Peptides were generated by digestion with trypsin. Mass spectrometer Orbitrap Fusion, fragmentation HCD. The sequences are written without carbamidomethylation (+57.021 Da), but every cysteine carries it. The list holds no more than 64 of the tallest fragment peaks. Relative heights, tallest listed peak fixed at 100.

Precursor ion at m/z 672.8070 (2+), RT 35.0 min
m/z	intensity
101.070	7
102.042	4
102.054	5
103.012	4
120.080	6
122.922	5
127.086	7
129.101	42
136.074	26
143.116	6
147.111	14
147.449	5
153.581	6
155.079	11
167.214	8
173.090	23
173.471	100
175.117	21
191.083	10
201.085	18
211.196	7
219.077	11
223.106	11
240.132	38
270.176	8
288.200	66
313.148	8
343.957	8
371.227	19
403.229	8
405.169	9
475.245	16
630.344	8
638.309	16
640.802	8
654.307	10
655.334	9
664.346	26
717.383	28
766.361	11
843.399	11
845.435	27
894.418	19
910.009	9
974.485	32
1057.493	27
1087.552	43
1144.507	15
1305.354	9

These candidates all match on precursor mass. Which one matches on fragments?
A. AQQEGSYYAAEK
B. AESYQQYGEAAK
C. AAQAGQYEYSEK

B. The b and y ions that match come to 1 for A, 8 for B and 1 for C.

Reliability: almost certain
Fragment matches: y1-H2O 129.10 | y9 1057.49 | immonium Y 136.07 | a2 173.09 | y8 894.42 | b2 201.09 | y6 638.31 | y5 475.25 | y10 1144.51 | y1 147.11 | y7 766.36 | immonium Q 101.07 | immonium E 102.05
Probably co-isolated: EKLEQSQVDLR, charge 2, m/z 672.86; its peaks: y1 175.12 | y2 288.20 | b3 371.23 | y5 630.34 | y6 717.38 | y7 845.44